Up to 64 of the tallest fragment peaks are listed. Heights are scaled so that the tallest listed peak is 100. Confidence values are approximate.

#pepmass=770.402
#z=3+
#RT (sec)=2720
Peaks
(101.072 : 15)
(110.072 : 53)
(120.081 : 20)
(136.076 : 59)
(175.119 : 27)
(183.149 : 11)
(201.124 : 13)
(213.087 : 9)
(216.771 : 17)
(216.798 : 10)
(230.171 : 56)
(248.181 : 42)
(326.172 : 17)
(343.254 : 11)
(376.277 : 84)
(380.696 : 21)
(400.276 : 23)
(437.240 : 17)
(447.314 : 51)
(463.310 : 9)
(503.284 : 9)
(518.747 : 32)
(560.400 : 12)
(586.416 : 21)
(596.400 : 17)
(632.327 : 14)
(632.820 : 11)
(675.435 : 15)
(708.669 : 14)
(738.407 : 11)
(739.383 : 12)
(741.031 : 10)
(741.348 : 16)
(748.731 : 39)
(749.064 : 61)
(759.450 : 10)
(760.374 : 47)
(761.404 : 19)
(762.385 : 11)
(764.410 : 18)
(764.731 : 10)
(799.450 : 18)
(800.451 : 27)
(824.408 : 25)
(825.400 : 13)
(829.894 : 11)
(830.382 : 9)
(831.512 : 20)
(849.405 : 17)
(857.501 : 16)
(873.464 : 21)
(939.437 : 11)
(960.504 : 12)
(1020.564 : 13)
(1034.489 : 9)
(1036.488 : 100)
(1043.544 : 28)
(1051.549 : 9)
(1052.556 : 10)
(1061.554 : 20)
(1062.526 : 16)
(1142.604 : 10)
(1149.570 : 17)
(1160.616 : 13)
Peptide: [+229.1629]-LC[+57.0215]EQLSTVIPDSHVYYR (confidence 0.99)
Mods: a TMT 6/10/11-plex tag on the N-terminus and carbamidomethylation on C2 | Elemental formula: C100[13C]4H162N25[15N]O31S | Calculated monoisotopic mass: 2308.1725 Da | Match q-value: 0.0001 | Order taken from the database: Q4-L5, S12-Y16
What each peak is: immonium Q (101.07); immonium H (110.07); immonium Y (136.08); y1 (175.12); whole tag (230.17); internal IPD (326.17); b1 (343.25); b2 (503.28); y8^2 (518.75); b3 (632.33); prec-NH3^3 (764.73); y6 (824.41); b5 (873.46); y7 (939.44); b6 (960.50); y8 (1036.49); b7-H2O (1043.54); b7 (1061.55); b8-H2O (1142.60); y9 (1149.57); b8 (1160.62)

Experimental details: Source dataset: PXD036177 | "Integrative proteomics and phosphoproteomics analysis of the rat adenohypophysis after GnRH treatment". Taxon: Rattus norvegicus. Conditions of this sample: material: adenohypophysis; multiplexed conditions: negative control and GnRH (gonadorelin) treated. The peptides come from proteins digested with trypsin. Spectra were recorded on Q Exactive HF using HCD fragmentation.